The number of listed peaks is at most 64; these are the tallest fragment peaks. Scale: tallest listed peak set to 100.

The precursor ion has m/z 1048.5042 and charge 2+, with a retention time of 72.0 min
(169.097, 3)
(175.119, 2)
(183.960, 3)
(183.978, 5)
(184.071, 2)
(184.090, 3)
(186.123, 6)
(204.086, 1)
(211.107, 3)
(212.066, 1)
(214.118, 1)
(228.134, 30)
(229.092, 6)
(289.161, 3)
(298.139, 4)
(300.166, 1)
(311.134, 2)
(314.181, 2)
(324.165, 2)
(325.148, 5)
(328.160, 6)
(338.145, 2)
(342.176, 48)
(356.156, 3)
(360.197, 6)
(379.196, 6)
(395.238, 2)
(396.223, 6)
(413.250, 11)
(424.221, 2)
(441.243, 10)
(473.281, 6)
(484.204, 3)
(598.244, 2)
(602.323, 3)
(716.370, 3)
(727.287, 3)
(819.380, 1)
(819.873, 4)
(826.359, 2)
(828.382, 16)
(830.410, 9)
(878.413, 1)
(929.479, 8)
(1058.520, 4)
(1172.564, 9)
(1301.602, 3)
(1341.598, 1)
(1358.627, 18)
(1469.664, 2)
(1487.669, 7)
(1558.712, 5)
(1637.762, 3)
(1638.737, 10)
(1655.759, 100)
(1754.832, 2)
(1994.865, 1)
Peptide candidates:
1. INNVPAEGENEVNNELANR (prob. 0.99)
PTMs: none | Chemical formula: C85H138N28O34 | Monoisotopic mass: 2094.9930 Da | Precursor error: +0.4 ppm | Cleavages seen: 17 of 18 | From protein: CYFIP-related Rac1 interactor B (Cyrib, Q921M7) | Residues: 168-186 | Precursor neutral mass: 2094.994 Da
Annotation:
169.10: int(PA)
175.12: y(1)
186.12: int(NV-CO)
211.11: b(2)-NH3
214.12: int(NV)
228.13: b(2)
229.09: int(NN)
289.16: y(2)
298.14: int(PAE)
314.18: a(3)
324.17: b(3)-H2O
325.15: b(3)-NH3
328.16: int(NNV)
342.18: b(3)
360.20: y(3)
413.25: a(4)
424.22: b(4)-NH3
441.24: b(4)
473.28: y(4)
484.20: int(PAEGE)
598.24: int(PAEGEN)
602.32: y(5)
716.37: y(6)
819.38: y(15)-H2O^2+
819.87: y(15)-NH3^2+
828.38: y(15)^2+
830.41: y(7)
929.48: y(8)
1058.52: y(9)
1172.56: y(10)
1301.60: y(11)
1341.60: y(12)-NH3
1358.63: y(12)
1469.66: y(13)-H2O
1487.67: y(13)
1558.71: y(14)
1637.76: y(15)-H2O
1638.74: y(15)-NH3
1655.76: y(15)
1754.83: y(16)

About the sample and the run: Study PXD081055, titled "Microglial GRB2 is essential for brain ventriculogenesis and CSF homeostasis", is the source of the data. The sample is from Mus musculus. Sample details: material: whole brain; genotype: wild type (Grb2 fl/fl control). Protease for the digest: trypsin. The fragmentation method was HCD, and the measurements were made on Q Exactive Plus.